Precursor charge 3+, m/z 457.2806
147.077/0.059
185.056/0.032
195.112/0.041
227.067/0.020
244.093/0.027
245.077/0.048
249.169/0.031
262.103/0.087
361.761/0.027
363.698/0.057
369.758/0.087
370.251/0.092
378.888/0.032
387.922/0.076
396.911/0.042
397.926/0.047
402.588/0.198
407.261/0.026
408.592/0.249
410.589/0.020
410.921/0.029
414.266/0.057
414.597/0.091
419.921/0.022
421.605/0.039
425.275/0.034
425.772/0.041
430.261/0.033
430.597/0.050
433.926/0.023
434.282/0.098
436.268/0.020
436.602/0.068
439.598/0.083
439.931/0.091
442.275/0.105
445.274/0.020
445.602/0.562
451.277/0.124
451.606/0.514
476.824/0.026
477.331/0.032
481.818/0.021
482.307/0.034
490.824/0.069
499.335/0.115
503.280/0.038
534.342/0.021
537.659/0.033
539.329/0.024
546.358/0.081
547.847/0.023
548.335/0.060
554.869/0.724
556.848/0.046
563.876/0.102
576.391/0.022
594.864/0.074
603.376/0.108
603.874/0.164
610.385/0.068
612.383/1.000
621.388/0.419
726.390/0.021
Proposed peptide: AIRRLKELKDQ
Est. probability: 99%
Other candidates: none
Calculated mass: 1368.8201 Da | Mass error: -0.1 ppm | Bond coverage: 6 of 10 | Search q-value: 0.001 | Observed mass: 1368.820 Da | Order not fixed by the main ion series: A1-R4, L5-K6
Peaks accounted for: 147.077: y1, 244.093: y2-18, 245.077: y2-17, 249.169: b4^2+, 262.103: y2, 369.758: b6^2+, 425.275: b7-18^2+, 434.282: b7^2+, 451.277: parent-18^3+, 451.606: parent-17^3+, 481.818: b8-18^2+, 482.307: b8-17^2+, 490.824: b8^2+, 503.280: y4, 546.358: b9-17^2+, 554.869: b9^2+, 603.376: b10-18^2+, 603.874: b10-17^2+, 612.383: b10^2+

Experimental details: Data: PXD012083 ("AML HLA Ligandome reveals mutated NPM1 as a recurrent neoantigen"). The sample derives from Homo sapiens. Sample details: material: peripheral blood mononuclear cells; clinical group: acute myeloid leukemia; extract: HLA-bound peptides (immunoprecipitation). Protease: none. Fragmentation method: CID.